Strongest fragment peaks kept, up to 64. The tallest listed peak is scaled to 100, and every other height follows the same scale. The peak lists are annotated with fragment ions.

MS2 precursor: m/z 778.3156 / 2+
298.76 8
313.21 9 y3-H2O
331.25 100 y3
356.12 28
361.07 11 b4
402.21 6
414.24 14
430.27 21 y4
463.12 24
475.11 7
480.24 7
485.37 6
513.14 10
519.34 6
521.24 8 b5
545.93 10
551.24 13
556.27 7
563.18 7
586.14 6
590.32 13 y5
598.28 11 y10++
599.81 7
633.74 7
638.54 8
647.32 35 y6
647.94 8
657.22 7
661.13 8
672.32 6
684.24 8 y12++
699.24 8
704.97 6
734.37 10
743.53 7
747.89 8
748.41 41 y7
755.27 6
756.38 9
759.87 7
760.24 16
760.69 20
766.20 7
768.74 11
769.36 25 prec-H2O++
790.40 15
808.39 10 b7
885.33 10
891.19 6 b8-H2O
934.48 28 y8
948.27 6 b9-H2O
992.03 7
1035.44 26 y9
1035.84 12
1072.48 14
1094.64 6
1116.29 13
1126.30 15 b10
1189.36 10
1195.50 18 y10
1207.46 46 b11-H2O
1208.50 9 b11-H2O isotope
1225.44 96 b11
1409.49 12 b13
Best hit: MGGDC[+57.0215]TWTGC[+57.0215]VPSK
Certainty: very strong, 99%
Formula: C63H98N18O22S3
Precursor error: -6.3 ppm
Explained intensity: 58%
Bond coverage: 10 of 13
Protein's organism: Prymnesium parvum
Neutral mass: 1554.617 Da
Residues the ladder does not order: M1-G2, G3-D4, P12-S13

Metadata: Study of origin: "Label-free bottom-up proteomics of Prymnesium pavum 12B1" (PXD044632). Source organism: Prymnesium parvum. Lyophilized cells lysed in urea/SDS buffer, sonicated, reduced (DTT), alkylated (IAA), trypsin digested; nanoLC C18 (150 mm) 183-min gradient, Orbitrap Fusion positive mode, data-dependent HCD with ion-trap MS2. The sample: strain: 12B1; material: lyophilized cell pellet; extract: tryptic peptides (urea/SDS lysate). Digestion enzyme: trypsin. Run on Orbitrap Fusion, fragmented with CID. The fragment scans are low resolution (about ±0.5 m/z).